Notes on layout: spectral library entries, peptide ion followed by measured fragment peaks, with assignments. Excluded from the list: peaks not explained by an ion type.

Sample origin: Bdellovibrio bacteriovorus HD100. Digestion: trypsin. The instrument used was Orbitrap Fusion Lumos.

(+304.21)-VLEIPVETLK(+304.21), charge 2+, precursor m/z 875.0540
305.214 180 whole tag
376.288 137 a1
404.282 452 b1
451.319 668 y1
517.366 229 b2
564.404 166 y2
646.408 979 b3
665.451 161 y3
759.492 763 b4
794.491 127 y4
990.613 999 y6
1103.697 156 y7
1345.820 110 y9
How sure: very high, 99%